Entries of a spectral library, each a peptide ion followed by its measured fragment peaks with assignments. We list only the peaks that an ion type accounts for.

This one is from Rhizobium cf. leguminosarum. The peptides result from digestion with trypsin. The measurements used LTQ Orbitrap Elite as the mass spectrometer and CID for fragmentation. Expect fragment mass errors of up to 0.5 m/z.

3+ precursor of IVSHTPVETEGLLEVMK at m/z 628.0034
[278.0]=0.111 <y2>|[377.1]=0.142 <y3>|[482.7]=0.178 <b9^2>|[506.2]=0.479 <y4>
[538.2]=0.653 <b5>|[538.7]=0.407 <b10-H2O^2 or b10-NH3^2>|[547.1]=0.361 <b10^2>|[575.7]=0.309 <b11^2>
[619.3]=0.725 <y5>|[620.2]=0.160 <y5 iso1>|[688.7]=0.456 <b13^2>|[732.4]=0.303 <y6>
[734.3]=0.311 <b7>|[735.4]=0.112 <b7 iso1>|[753.3]=0.211 <b14^2>|[789.4]=1.000 <y7>
[790.4]=0.356 <y7 iso1>|[802.9]=0.111 <b15^2>|[863.4]=0.379 <b8>|[864.4]=0.137 <b8 iso1>
[868.4]=0.139 <b16^2>|[918.4]=0.206 <y8>|[1019.5]=0.113 <y9>
Reliability: 0.99

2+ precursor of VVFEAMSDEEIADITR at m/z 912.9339
[504.2]=0.441 <y4>|[575.2]=0.724 <y5>|[677.3]=0.265 <b6>|[688.3]=0.251 <y6>
[813.8]=0.438 <y14^2>|[863.8]=0.220 <y15^2>|[946.4]=0.296 <y8>|[1061.4]=0.496 <y9>
[1148.5]=1.000 <y10>|[1149.5]=0.699 <y10 iso1>|[1232.5]=0.276 <b11-H2O>|[1250.5]=0.385 <b11>
[1251.5]=0.335 <b11 iso1>|[1279.5]=0.404 <y11>|[1280.6]=0.283 <y11 iso1>|[1321.5]=0.351 <b12>
[1322.6]=0.245 <b12 iso1>|[1549.6]=0.229 <b14>
Reliability: 0.99

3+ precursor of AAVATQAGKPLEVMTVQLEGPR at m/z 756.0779
[329.0]=0.471 <y3>|[458.2]=0.129 <y4>|[569.2]=0.089 <b12^2>|[571.2]=0.111 <y5>
[619.0]=0.169 <b13^2>|[699.3]=0.137 <y6>|[709.0]=0.095 <y20^3>|[735.2]=0.213 <y13^2 or b15^2>
[775.4]=0.172 <b16-H2O^2>|[798.4]=0.157 <y7 or b9>|[827.6]=0.074 <y15^2>|[848.9]=0.138 <b17^2>
[863.2]=0.070 <y16^2>|[882.4]=0.067 <y8-NH3>|[896.5]=0.106 <b18-NH3^2 or b18-H2O^2>|[899.5]=0.137 <y8>
[900.4]=0.082 <y8 iso1>|[905.0]=0.131 <b18^2>|[918.4]=0.105 <y17-NH3^2 or y17-H2O^2>|[960.5]=0.191 <b19-H2O^2>
[970.0]=1.000 <b19^2>|[998.5]=0.133 <b20^2>|[1567.8]=0.088 <b16>
Reliability: 0.99